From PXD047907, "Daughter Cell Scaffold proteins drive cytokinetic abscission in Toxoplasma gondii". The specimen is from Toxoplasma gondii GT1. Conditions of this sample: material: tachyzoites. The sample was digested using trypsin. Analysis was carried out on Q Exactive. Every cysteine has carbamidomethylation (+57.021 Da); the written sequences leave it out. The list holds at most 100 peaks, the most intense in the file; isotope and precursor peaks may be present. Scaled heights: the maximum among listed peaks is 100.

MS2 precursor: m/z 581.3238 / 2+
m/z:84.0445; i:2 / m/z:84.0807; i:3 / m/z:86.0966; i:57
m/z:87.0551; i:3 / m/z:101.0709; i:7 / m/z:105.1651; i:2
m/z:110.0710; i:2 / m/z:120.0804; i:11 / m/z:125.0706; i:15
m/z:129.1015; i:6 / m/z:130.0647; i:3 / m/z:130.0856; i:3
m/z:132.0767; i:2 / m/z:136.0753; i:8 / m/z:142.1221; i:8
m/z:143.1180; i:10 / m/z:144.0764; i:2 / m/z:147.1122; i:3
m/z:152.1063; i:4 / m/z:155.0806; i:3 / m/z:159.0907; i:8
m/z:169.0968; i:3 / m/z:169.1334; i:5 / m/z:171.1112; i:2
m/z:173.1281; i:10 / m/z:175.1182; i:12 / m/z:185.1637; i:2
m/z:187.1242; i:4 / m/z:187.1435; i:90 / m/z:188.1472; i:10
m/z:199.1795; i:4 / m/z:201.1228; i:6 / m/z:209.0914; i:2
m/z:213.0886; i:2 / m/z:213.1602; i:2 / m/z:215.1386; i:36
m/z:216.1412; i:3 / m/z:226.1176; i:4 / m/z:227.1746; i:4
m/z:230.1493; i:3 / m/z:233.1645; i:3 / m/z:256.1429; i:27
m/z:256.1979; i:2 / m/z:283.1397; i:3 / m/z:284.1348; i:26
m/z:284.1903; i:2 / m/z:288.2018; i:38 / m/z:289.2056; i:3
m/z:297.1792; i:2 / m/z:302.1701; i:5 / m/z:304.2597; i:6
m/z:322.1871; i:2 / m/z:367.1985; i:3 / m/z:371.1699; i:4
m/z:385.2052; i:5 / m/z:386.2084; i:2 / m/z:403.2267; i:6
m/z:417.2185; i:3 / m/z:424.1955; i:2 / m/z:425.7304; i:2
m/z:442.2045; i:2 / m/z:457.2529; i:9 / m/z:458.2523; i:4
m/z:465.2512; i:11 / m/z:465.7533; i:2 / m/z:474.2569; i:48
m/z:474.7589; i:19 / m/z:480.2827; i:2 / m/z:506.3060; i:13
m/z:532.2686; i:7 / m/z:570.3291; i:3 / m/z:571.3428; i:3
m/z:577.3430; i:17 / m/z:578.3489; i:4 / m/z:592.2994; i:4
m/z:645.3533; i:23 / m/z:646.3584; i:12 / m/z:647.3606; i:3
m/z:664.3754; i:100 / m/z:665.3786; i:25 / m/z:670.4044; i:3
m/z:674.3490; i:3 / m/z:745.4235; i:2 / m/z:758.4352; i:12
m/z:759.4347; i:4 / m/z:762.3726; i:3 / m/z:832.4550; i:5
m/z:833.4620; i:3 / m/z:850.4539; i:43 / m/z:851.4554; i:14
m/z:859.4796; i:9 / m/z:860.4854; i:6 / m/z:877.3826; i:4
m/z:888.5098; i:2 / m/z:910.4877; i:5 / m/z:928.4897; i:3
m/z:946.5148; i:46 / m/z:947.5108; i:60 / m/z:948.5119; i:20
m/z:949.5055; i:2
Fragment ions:
- y1 +R, 175.1182
- y2 +F, 322.1871
- y4 +AL, 506.3060
- y5 +A, 577.3430
- y6 +S, 664.3754
- y7 +W, 850.4539
- y7(2+), 425.7304
- y8 +P, 947.5108
- y8(2+), 474.2569
- b2 +LT, 215.1386
- y7-17(2+), 417.2185
- y8-18(2+), 465.2512
- a2, 187.1435
- PWS internal, 371.1699
- PWSA internal, 442.2045
- L/I immonium, 86.0966
- F immonium, 120.0804
- W immonium, 159.0907
- a2 M+1, 188.1472
- b2 M+1, 216.1412
- y8-18(2+) M+1, 465.7533
- y8(2+) M+1, 474.7589
- y5 M+1, 578.3489
- y6 M+1, 665.3786
- y7 M+1, 851.4554
- y8 M+1, 948.5119
Candidates:
1. LTPWSAALFR, 0.99
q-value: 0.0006 | Source protein: Probable ATP-dependent 6-phosphofructokinase (TGGT1_240890, S7W0F4) | Protein positions: 1080-1089 | Observed mass: 1160.633 Da | Stretches of unproven order: L1-T2, A7-L8